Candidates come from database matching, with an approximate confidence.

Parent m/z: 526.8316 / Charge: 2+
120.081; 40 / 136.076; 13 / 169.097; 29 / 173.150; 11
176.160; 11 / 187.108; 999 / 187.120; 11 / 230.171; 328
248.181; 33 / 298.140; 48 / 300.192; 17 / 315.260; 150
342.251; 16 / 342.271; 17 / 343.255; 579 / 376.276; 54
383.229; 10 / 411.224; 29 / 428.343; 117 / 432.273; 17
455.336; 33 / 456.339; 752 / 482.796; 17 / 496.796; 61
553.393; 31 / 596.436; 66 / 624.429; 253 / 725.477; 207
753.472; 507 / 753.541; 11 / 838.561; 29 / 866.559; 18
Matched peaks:
mz,ion
187.108,y2+
300.192,y3+
343.255,b1+
456.339,b2+
553.393,b3+
624.429,b4+
753.472,b5+
866.559,b6+
169.097,y2-H2O+
411.224,y4-H2O+
315.260,a1+
428.343,a2+
596.436,a4+
725.477,a5+
838.561,a6+
298.140,internal-PAE
230.171,tag ion
Shortlist:
#1 (tmt)-LLPAELPA, 99%
Chemical formula: C47[13C]4H86N9[15N]O13
Calculated monoisotopic mass: 1051.6480 Da
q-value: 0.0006
Protein's organism: Homo sapiens
Peptide ends: one end was not made by the enzyme
Residues whose order the peaks leave open: P7-A8

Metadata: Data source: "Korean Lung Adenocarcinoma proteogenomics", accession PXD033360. The sample was taken from Homo sapiens. Digestion enzyme: trypsin. Fragment spectra were generated by HCD and measured on Q Exactive.